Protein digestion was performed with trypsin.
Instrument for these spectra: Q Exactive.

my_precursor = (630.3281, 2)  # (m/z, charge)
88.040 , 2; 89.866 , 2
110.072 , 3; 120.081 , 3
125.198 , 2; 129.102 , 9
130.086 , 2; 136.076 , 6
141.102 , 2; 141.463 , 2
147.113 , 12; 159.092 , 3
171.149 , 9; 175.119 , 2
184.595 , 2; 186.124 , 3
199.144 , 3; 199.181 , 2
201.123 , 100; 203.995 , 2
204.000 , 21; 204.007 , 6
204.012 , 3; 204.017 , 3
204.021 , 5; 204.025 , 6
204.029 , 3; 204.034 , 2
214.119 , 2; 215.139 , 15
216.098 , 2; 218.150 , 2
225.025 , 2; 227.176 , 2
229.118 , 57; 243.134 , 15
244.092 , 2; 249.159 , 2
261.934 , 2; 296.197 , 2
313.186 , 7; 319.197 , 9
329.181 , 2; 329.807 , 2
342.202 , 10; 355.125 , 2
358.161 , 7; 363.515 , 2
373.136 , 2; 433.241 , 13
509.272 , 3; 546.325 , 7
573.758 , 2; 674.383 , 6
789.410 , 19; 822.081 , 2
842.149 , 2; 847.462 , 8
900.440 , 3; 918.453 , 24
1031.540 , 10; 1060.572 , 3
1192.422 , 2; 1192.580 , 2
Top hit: DLLEDQLNTAK
Conf.: 0.99
Monoisotopic mass: 1258.6405 Da; Bond coverage: 9 of 10; Neutral mass: 1258.642 Da; Order not fixed by the main ion series: D1-L2
Marked peaks:
88.040 , 2 <a1>; 89.866 , 2 <none>
110.072 , 3 <none>; 120.081 , 3 <none>
125.198 , 2 <none>; 129.102 , 9 <y1-H2O>
130.086 , 2 <y1-NH3>; 136.076 , 6 <none>
141.102 , 2 <none>; 141.463 , 2 <none>
147.113 , 12 <y1>; 159.092 , 3 <none>
171.149 , 9 <none>; 175.119 , 2 <none>
184.595 , 2 <none>; 186.124 , 3 <none>
199.144 , 3 <none>; 199.181 , 2 <internal-LL-CO>
201.123 , 100 <a2>; 203.995 , 2 <none>
204.000 , 21 <none>; 204.007 , 6 <none>
204.012 , 3 <none>; 204.017 , 3 <none>
204.021 , 5 <none>; 204.025 , 6 <none>
204.029 , 3 <none>; 204.034 , 2 <none>
214.119 , 2 <none>; 215.139 , 15 <internal-LE-CO>
216.098 , 2 <internal-NT>; 218.150 , 2 <y2>
225.025 , 2 <none>; 227.176 , 2 <internal-LL>
229.118 , 57 <b2>; 243.134 , 15 <internal-LE>
244.092 , 2 <internal-DQ>; 249.159 , 2 <none>
261.934 , 2 <none>; 296.197 , 2 <none>
313.186 , 7 <none>; 319.197 , 9 <y3>
329.181 , 2 <y6-NH3^2>; 329.807 , 2 <none>
342.202 , 10 <b3>; 355.125 , 2 <internal-EDQ-H2O>
358.161 , 7 <internal-LED>; 363.515 , 2 <none>
373.136 , 2 <internal-EDQ>; 433.241 , 13 <y4>
509.272 , 3 <none>; 546.325 , 7 <y5>
573.758 , 2 <none>; 674.383 , 6 <y6>
789.410 , 19 <y7>; 822.081 , 2 <none>
842.149 , 2 <none>; 847.462 , 8 <none>
900.440 , 3 <y8-H2O>; 918.453 , 24 <y8>
1031.540 , 10 <y9>; 1060.572 , 3 <none>
1192.422 , 2 <none>; 1192.580 , 2 <none>